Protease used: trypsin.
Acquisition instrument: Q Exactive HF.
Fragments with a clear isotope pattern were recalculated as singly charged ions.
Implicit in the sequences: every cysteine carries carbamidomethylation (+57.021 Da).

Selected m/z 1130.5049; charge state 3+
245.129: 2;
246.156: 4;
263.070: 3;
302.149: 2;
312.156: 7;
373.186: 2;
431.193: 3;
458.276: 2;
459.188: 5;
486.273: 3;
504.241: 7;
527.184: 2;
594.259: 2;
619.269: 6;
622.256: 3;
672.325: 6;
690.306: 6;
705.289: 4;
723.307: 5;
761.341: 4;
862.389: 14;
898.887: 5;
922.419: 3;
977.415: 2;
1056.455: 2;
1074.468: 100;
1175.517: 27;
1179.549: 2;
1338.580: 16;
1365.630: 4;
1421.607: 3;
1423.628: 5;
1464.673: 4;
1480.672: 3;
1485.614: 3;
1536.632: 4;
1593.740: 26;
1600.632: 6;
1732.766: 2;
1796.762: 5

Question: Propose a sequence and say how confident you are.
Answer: IGPFADASYKEGEVEPVDM[+15.9949]YTPDTAADEEAR
Reliability: 0.99

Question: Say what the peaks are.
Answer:
m/z 245.13: internal PF
m/z 246.16: y2+
m/z 263.07: internal DM[+15.9949]
m/z 302.15: internal GPF
m/z 312.16: internal PVD
m/z 373.19: internal GPFA
m/z 431.19: internal PFAD
m/z 458.28: a5+
m/z 459.19: internal PVDM[+15.9949]
m/z 486.27: b5+
m/z 504.24: y4+
m/z 527.18: internal DM[+15.9949]YT
m/z 619.27: y5+
m/z 622.26: internal PVDM[+15.9949]Y
m/z 690.31: y6+
m/z 761.34: y7+
m/z 862.39: y8+
m/z 898.89: y16++
m/z 977.42: y9+
m/z 1056.46: y10-H2O+
m/z 1074.47: y10+
m/z 1175.52: y11+
m/z 1338.58: y12+
m/z 1365.63: b13+
m/z 1421.61: y13-CH4SO+
m/z 1485.61: y13+
m/z 1536.63: y14-CH4SO+
m/z 1593.74: b15+
m/z 1600.63: y14+
m/z 1732.77: y16-CH4SO+
m/z 1796.76: y16+

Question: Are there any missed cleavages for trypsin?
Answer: n = 1; after K10.

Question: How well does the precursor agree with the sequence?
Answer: theoretical_mz=1130.5049; error=0.0 ppm.